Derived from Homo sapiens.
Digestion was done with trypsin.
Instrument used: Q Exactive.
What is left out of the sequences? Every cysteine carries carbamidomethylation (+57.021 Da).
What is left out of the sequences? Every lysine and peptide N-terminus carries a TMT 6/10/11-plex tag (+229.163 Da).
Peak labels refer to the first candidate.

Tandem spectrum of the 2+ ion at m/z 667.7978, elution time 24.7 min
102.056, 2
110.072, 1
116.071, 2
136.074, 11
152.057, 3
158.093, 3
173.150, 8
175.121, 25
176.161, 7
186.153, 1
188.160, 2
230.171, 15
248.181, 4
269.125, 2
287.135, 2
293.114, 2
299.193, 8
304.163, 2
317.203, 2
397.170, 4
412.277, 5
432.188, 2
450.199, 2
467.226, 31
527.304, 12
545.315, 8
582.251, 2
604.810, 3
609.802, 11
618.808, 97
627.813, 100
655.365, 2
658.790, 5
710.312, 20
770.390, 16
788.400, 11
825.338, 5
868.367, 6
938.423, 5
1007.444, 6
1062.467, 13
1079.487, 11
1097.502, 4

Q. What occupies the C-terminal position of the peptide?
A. Arginine, i.e. R.

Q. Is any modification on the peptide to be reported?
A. Yes, as follows: phosphorylation on S1.

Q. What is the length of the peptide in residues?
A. Its length is 8 residues.

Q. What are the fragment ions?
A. y(1) +R = 175.121 | y(2) +E = 304.163 | y(3) +Y = 467.226 | y(4) +D = 582.251 | y(5) +Q = 710.312 | y(6) +D = 825.338 | y(7) +I = 938.423 | b(1) +S[+79.9663] = 397.170 | b(5) = 868.367 | y(1)-NH3 = 158.093 | y(2)-NH3 = 287.135 | y(3)-NH3 = 450.199 | b(2)-H3PO4 = 412.277 | b(3)-H3PO4 = 527.304 | b(4)-H3PO4 = 655.365 | b(5)-H3PO4 = 770.390 | prec-H3PO4++ = 618.808 | prec-H2O++ = 658.790 | internal YE = 293.114 | imm(E) = 102.056 | imm(Y) = 136.074 | tag ion = 230.171

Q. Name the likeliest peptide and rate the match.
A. S[+79.9663]IDQDYER
Estimated confidence: 99%

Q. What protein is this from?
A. Tight junction protein 2 (TJP2, Q9UDY2), residues 244 to 251.

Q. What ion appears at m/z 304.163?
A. m/z: 304.163 | Ion: y(2) | Description: the last 2 residues (ER), charge 1+